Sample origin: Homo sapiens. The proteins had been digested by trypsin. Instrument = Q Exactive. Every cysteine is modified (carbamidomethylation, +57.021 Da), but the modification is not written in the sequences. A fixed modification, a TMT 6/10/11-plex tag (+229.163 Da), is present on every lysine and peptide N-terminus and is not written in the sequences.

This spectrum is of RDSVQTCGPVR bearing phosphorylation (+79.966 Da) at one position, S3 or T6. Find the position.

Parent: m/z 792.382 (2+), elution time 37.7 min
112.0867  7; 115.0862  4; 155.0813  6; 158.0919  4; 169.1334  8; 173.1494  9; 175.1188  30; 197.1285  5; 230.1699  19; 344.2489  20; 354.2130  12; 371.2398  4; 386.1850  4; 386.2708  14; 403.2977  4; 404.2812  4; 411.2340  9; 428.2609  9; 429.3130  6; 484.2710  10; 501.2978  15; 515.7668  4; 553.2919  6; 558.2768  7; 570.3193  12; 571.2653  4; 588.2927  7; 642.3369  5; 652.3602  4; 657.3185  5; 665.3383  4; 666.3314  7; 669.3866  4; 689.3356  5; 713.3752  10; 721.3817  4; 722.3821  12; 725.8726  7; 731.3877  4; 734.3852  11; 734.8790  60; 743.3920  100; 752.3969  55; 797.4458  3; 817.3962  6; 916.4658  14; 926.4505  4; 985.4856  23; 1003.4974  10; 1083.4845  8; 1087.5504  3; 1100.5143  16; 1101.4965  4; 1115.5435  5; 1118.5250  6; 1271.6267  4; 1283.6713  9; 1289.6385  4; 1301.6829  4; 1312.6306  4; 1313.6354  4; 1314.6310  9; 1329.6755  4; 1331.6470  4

The fragment evidence, y6 at 689.3356, y7 at 817.3962 and y8 at 916.4658, agrees with S3 but not with T6. Position of the modification: S3. Written out: RDS(ph)VQTCGPVR.

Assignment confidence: high
Peak labels:
ion	m/z
R-NH3 immonium	112.0867
int GP	155.0813
y1-NH3	158.0919
int PV-CO	169.1334
y1	175.1188
int PV	197.1285
intact tag	230.1699
y3-NH3	354.2130
y3	371.2398
b1	386.2708
y4-NH3	411.2340
y4	428.2609
b2-NH3	484.2710
b2	501.2978
b8-H3PO4++	558.2768
b3-H3PO4	570.3193
y5-NH3	571.2653
y5	588.2927
b4-H3PO4	669.3866
y6	689.3356
precursor-H3PO4++	743.3920
b5-H3PO4	797.4458
y7	817.3962
y8	916.4658
y9-H3PO4	985.4856
y10-H3PO4	1100.5143
b8-H3PO4	1115.5435